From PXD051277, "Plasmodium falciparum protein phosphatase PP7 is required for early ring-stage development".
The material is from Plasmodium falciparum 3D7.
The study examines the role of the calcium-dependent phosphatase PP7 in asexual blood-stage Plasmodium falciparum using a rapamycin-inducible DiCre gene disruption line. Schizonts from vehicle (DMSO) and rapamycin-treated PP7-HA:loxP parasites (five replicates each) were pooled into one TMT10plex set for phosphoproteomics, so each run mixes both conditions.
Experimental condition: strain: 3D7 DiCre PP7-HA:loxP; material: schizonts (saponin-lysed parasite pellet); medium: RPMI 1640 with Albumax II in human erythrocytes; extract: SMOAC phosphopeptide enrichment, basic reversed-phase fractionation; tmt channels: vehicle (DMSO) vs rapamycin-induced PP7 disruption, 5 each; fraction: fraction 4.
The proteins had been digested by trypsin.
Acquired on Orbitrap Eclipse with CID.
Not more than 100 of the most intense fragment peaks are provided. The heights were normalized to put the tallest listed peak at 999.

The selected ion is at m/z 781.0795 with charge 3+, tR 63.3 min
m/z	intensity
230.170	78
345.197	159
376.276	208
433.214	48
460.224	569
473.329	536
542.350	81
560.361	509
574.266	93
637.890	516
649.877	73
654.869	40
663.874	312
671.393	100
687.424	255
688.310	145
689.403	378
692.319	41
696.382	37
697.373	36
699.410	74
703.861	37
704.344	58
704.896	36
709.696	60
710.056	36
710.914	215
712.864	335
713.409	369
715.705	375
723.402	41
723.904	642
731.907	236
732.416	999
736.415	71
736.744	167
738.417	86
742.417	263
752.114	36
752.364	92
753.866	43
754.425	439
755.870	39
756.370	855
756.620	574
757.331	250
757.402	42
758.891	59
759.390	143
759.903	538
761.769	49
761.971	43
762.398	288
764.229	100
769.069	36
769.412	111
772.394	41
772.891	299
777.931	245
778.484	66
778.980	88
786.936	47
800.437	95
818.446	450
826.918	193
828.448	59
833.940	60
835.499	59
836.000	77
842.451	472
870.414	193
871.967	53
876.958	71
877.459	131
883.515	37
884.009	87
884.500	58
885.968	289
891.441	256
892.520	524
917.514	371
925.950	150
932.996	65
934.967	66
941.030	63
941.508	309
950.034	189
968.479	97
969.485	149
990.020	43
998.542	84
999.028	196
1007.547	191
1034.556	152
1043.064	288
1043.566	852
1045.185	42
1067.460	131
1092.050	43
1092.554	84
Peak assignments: 376.276 [y1 +K(+229.16)], 473.329 [y2 +P], 560.361 [y3 +S], 689.403 [y4 +E], 818.446 [y5 +E], 917.514 [y6 +V], 637.890 [y7^2 +K(+229.16)], 687.424 [y8^2 +V], 941.508 [y12^2], 999.028 [y13^2 +D], 345.197 [b1 +(+229.16)-D], 460.224 [b2 +D], 574.266 [b3 +N], 688.310 [b4 +N], 1067.460 [b7 +S(+79.97)IV], 712.864 [b8^2 +K(+229.16)], 762.398 [b9^2 +V], 826.918 [b10^2 +E], 891.441 [b11^2 +E], 542.350 [y3-18], 671.393 [y4-18], 800.437 [y5-18], 778.484 [y10-98^2], 835.499 [y11-98^2], 892.520 [y12-98^2], 932.996 [y12-17^2], 950.034 [y13-98^2], 990.020 [y13-18^2], 757.331 [b5-98], 870.414 [b6-98], 969.485 [b7-98], 663.874 [b8-98^2], 703.861 [b8-18^2], 704.344 [b8-17^2], 713.409 [b9-98^2], 777.931 [b10-98^2], 842.451 [b11-98^2], 885.968 [b12-98^2], 925.950 [b12-18^2], 230.170 [whole tag], 778.980 [y10-98^2 13C], 836.000 [y11-98^2 13C]
Sequence: (+229.16)-DDNNS(+79.97)IVK(+229.16)VEESPK(+229.16)
Certainty: confident
Modifications: a TMT 6/10/11-plex tag on the N-terminus, phosphorylation on S5, a TMT 6/10/11-plex tag on K8 and a TMT 6/10/11-plex tag on K14 | Formula: C89[13C]12H169N21[15N]3O36P | Calculated mass: 2340.2183 Da | Error: -0.7 ppm | Bonds covered: 12 of 13 | Cleavage: one end was not made by the enzyme | Order not shown by the fragments: S5-I6